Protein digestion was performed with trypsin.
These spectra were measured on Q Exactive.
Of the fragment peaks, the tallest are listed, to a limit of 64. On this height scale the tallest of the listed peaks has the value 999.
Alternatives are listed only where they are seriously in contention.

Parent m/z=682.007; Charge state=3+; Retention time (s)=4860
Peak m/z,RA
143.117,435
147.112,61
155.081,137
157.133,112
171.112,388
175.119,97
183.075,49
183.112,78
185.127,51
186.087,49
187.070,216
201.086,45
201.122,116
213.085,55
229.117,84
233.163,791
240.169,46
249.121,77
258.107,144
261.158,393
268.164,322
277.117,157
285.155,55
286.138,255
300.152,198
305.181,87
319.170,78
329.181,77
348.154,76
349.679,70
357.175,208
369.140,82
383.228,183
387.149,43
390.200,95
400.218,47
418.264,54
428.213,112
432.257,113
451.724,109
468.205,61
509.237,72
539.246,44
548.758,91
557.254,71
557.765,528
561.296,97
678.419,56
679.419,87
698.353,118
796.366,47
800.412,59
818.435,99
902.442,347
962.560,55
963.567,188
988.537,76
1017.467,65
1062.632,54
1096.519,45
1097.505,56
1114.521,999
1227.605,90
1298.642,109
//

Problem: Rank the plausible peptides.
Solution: LFEAGEVAIPDGFHELGSR [0.99]

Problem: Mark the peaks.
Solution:
175.119 y1
319.170 y3
432.257 y4
561.296 y5
698.353 y6
349.679 y6^2
902.442 y8
451.724 y8^2
1017.467 y9
509.237 y9^2
1114.521 y10
557.765 y10^2
1227.605 y11
1298.642 y12
261.158 b2
390.200 b3
1096.519 y10-H2O
548.758 y10-H2O^2
233.163 a2
143.117 internal VA-CO
157.133 internal AI-CO
171.112 internal VA
183.075 internal EA-H2O
185.127 internal AI
187.070 internal GE
201.086 internal EA
201.122 internal EV-CO
213.085 internal PD
229.117 internal EV
249.121 internal FE-CO
258.107 internal EAG
277.117 internal FE
286.138 internal GEV
300.152 internal EVA
348.154 internal FEA
357.175 internal AGEV
387.149 internal EAGE